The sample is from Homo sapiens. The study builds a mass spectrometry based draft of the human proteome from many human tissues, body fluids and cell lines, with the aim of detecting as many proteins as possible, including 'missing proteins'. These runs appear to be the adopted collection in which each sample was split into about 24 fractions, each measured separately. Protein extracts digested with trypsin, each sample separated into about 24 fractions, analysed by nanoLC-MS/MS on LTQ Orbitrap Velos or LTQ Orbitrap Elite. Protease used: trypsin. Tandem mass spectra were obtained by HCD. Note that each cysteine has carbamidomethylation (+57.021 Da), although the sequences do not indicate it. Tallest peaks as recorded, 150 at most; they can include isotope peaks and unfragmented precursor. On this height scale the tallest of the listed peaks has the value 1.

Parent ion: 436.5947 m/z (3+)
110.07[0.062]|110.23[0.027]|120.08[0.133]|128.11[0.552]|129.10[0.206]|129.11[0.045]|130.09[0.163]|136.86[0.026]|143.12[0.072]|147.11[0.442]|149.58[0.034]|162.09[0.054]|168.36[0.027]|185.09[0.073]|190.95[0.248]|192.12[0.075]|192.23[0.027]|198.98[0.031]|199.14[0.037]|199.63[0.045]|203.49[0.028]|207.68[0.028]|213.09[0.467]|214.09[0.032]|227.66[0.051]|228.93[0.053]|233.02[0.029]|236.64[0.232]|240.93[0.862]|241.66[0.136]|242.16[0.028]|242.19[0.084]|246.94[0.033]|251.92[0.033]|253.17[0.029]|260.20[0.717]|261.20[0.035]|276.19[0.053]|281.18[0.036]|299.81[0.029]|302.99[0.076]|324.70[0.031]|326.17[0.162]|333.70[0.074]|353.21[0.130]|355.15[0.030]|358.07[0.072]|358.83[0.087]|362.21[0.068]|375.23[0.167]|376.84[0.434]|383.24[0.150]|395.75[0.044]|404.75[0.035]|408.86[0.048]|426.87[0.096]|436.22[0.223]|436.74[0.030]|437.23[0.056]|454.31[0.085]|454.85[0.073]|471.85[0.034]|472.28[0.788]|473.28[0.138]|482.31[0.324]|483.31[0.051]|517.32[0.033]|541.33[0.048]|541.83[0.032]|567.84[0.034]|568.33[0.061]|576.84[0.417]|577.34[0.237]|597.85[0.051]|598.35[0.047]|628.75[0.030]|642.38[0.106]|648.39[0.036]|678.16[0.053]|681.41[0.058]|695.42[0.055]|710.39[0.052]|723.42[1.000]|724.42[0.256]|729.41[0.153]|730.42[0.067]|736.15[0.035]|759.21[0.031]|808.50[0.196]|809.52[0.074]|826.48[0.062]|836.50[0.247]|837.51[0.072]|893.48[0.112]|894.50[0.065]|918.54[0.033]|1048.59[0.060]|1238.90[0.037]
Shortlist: {"(ac)-LARVPSGLPDLK": "99%"}
Modifications: acetylation on the N-terminus | Molecular formula: C59H102N16O17 | Theoretical neutral mass: 1306.7609 Da | Precursor error: +1.1 ppm | Matched intensity: 67% | Organism: Homo sapiens | Observed mass: 1306.762 Da | Residues the ladder does not order: none
Fragment annotation: 128.11 -> a1; 129.10 -> y1-H2O; 129.11 -> a1 13C; 130.09 -> y1-NH3; 147.11 -> y1; 185.09 -> PS internal; 192.12 -> b3^2; 199.14 -> a2; 213.09 -> PD internal; 214.09 -> PD internal 13C; 236.64 -> y4^2; 241.66 -> b4^2; 242.19 -> y2-H2O; 260.20 -> y2; 261.20 -> y2 13C; 281.18 -> b5-H2O^2; 324.70 -> b6-H2O^2; 326.17 -> LPD internal; 333.70 -> b6^2; 353.21 -> b7-H2O^2; 362.21 -> b7^2; 375.23 -> y3; 383.24 -> b3; 454.31 -> a4; 472.28 -> y4; 473.28 -> y4 13C; 482.31 -> b4; 483.31 -> b4 13C; 541.33 -> y10^2; 541.83 -> y10^2 13C; 567.84 -> y11-H2O^2; 568.33 -> y5-NH3; 576.84 -> y11^2; 577.34 -> y11^2 13C; 642.38 -> y6; 648.39 -> b6-H2O; 695.42 -> a7; 723.42 -> b7; 724.42 -> b7 13C; 729.41 -> y7; 730.42 -> y7 13C; 808.50 -> a8; 826.48 -> y8; 836.50 -> b8; 1048.59 -> b10